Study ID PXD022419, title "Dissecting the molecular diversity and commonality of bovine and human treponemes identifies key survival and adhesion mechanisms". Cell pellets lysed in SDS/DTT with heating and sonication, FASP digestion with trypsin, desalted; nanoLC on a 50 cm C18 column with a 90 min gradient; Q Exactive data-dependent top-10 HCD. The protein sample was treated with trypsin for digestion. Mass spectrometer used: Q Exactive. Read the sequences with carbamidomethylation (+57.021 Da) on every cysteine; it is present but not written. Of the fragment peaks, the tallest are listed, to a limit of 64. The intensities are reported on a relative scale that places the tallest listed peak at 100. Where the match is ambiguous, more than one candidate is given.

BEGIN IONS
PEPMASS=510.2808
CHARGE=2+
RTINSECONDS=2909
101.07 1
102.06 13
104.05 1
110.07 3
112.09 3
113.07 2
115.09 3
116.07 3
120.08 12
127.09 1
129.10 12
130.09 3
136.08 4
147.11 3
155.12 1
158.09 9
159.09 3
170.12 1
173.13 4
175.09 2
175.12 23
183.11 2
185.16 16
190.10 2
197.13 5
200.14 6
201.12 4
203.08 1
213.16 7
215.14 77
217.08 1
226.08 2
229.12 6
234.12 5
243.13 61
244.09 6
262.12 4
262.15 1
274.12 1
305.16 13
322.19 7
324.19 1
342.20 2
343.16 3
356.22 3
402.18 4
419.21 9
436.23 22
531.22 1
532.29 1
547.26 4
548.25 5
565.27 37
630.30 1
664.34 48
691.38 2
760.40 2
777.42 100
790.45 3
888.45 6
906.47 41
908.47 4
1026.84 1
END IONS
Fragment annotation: 175.12 [y1]; 322.19 [y2]; 436.23 [y3]; 565.27 [y4]; 664.34 [y5]; 777.42 [y6]; 906.47 [y7]; 243.13 [b2]; 356.22 [b3]; 158.09 [y1-NH3]; 305.16 [y2-NH3]; 419.21 [y3-NH3]; 547.26 [y4-H2O]; 548.25 [y4-NH3]; 760.40 [y6-NH3]; 215.14 [a2]; 185.16 [internal LV-CO]; 201.12 [internal VE-CO]; 213.16 [internal LV]; 226.08 [internal EN-H2O]; 229.12 [internal VE]; 234.12 [internal NF-CO]; 244.09 [internal EN]; 262.12 [internal NF]; 324.19 [internal ELV-H2O]; 342.20 [internal ELV]; 343.16 [internal VEN]; 102.06 [imm E]; 112.09 [imm R-NH3]; 120.08 [imm F]
Peptide candidates:
1) IELVENFR (0.50)
2) IEIVENFR (0.50)
Mass alone cannot separate the I and L versions.